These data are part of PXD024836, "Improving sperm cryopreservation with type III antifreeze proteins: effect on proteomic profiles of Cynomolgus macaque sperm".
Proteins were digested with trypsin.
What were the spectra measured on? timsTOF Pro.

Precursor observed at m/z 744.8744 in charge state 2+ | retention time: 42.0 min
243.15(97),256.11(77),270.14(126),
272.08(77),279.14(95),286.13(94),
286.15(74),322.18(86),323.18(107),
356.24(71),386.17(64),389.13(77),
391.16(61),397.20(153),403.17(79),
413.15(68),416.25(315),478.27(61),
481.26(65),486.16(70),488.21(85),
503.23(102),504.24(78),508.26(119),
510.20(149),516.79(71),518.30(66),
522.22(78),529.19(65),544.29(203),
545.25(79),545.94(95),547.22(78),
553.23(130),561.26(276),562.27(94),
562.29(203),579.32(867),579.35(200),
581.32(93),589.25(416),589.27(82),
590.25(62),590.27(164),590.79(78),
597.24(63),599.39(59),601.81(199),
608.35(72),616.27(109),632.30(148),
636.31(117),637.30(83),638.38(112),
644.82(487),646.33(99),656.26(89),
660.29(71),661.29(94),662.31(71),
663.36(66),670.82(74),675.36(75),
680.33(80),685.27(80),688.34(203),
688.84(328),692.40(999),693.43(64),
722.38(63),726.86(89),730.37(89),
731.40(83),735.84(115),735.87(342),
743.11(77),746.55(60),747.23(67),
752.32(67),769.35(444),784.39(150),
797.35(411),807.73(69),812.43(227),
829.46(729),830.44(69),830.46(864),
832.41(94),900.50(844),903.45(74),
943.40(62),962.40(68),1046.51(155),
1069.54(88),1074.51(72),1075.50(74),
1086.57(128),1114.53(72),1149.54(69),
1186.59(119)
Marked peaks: y3 +LQR at 416.25 | y4 +Y at 579.32 | y5 +L at 692.40 | y6 +H at 829.46 | y7 +A at 900.50 | y8 +W at 1086.57 | y10^2 +SD at 644.82 | b4 at 403.17 | b5 +W at 589.25 | b6 +A at 660.29 | b7 +H at 797.35 | y2-NH3 at 286.15 | y4-NH3 at 562.29 | y5-NH3 at 675.36 | y6-NH3 at 812.43 | y8-NH3 at 1069.54 | y10-NH3^2 at 636.31 | b3-H2O at 270.14 | a5 at 561.26 | a7 at 769.35 | precursor-H2O^2 at 735.87 | internal AHL at 322.18 | internal WAHL at 508.26 | internal DWAH at 510.20
Best hit: LSSDWAHLYLQR
Est. probability: 99%
Modifications: none
Mass error: -12.0 ppm
Share of listed intensity explained: 49%
Order not shown by the fragments: L1-S2, S3-D4, L10-R12